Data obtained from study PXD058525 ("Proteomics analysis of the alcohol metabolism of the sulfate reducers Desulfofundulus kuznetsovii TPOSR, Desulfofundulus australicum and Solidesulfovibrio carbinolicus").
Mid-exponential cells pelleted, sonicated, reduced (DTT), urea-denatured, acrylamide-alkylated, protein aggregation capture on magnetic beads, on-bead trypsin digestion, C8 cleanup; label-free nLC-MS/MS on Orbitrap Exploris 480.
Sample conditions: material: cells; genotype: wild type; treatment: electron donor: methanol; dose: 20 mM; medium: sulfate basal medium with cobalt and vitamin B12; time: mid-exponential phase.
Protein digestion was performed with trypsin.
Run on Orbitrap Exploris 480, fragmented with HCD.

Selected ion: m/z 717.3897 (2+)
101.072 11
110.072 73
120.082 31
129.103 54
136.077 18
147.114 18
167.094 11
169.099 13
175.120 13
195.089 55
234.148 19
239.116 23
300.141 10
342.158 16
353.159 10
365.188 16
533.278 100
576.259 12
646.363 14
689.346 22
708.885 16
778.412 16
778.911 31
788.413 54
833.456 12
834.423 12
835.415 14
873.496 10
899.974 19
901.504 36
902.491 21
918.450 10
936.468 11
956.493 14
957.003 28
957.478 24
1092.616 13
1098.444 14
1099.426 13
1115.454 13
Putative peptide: HGFSFIVIPAMSK, probability 99%
Molecular formula: C68H104N16O16S
Error: +7.8 ppm
Matched intensity: 62%
Backbone bonds with an ion: 9 of 12
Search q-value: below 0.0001
From protein: Uncharacterized protein (C3Y92_13295, A0A4P6HS32)
Stretches of unproven order: H1-G2, S4-F5, P9-A10
Ions assigned: 147.11 = y1, 234.15 = y2, 365.19 = y3, 533.28 = y5, 646.36 = y6, 1092.62 = y10, 195.09 = b2, 342.16 = b3, 576.26 = b5, 689.35 = b6, 788.41 = b7, 901.50 = b8, 129.10 = y1-H2O, 167.09 = a2, 169.10 = int. PA, 300.14 = int. PAM, 110.07 = Imm-H, 120.08 = Imm-F